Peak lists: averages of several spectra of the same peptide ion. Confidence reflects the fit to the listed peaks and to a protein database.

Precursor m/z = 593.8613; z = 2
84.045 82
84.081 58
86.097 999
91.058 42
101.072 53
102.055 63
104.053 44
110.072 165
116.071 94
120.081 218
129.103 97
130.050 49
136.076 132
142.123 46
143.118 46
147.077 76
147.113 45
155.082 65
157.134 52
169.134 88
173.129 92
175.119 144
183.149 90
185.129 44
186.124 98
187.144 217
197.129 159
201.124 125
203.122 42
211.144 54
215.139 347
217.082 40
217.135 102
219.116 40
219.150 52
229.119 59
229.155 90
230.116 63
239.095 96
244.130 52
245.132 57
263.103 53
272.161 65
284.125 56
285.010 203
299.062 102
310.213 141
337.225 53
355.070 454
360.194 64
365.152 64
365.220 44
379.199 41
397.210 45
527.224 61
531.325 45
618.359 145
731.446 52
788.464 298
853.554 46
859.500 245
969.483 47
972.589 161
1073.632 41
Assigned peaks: imm(L/I) 86.097, b2 215.139, y8 788.464, y9 859.500, a2 187.144, y10 972.589, b2-H2O 197.129, y6 618.359, y1 175.119, b3-H2O 310.213, int LS 201.124, int LS-CO 173.129, y7 731.446, int LA-CO 157.134, int SVG 244.130, y5 531.325, int LA 185.129, y11 1073.632
Best hit: ITLAGLSSVGIR
Conf.: almost certain, 99%
Chemical formula: C52H95N15O16; Calculated mass: 1185.7081 Da; Matched intensity: 47%; Backbone bonds with an ion: 8 of 11

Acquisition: Derived from Escherichia coli. Fragmentation type: HCD.